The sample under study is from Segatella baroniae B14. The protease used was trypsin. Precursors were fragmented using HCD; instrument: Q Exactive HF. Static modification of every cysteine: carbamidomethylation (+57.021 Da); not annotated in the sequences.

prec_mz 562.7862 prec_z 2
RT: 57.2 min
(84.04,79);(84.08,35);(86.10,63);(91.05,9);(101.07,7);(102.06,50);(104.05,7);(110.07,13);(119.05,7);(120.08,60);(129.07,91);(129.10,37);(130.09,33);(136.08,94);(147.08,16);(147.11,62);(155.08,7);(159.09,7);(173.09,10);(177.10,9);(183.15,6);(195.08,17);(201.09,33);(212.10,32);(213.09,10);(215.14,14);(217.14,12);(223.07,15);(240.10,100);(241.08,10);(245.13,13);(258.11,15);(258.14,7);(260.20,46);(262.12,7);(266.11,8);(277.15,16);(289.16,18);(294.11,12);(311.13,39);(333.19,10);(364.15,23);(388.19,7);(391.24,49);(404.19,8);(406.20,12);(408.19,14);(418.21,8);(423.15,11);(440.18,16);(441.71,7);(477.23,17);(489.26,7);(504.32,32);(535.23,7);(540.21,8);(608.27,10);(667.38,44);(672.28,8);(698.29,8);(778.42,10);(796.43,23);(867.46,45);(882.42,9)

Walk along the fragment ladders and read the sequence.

In neutral form, the 2+ precursor at m/z 562.7862 has a mass of 1123.558 Da.

y ions: C-terminus first, starting mass water plus a proton (19.018):
y1 147.11: +128.09 = K
y2 260.20: +113.09 = L/I
y3 391.24: +131.04 = M
y4 504.32: +113.08 = L/I
y5 667.38: +163.06 = Y
y6 796.43: +129.05 = E
y7 867.46: +71.03 = A
The gap from the last y ion to the whole peptide (MH+) is 257.11, which corresponds to tentatively A + W, or E + Q, order unknown

The steps fix [257.11 Da]AEYLMLK, where a mass stands for residues that they leave open. Read L as L or I.

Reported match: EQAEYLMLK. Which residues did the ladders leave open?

EQ accounts for the 257.11 gap (calc. 257.101).
Calculated mass 1123.558 Da; observed 1123.558 Da.

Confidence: almost certain
Labelled peaks:
- 147.11: y1+
- 260.20: y2+
- 391.24: y3+
- 504.32: y4+
- 667.38: y5+
- 796.43: y6+
- 867.46: y7+
- 258.11: b2+
- 129.10: y1-H2O+
- 130.09: y1-NH3+
- 778.42: y6-H2O+
- 489.26: y8-H2O++
- 240.10: b2-H2O+
- 311.13: b3-H2O+
- 440.18: b4-H2O+
- 102.06: a1+
- 173.09: internal AE-CO
- 201.09: internal AE
- 217.14: internal LM-CO
- 245.13: internal LM
- 277.15: internal YL
- 364.15: internal AEY
- 388.19: internal EYL-H2O
- 406.20: internal EYL
- 408.19: internal YLM
- 477.23: internal AEYL
- 84.04: imm. E-H2O
- 84.08: imm. K-NH3
- 86.10: imm. L/I
- 101.07: imm. Q
- 104.05: imm. M
- 136.08: imm. Y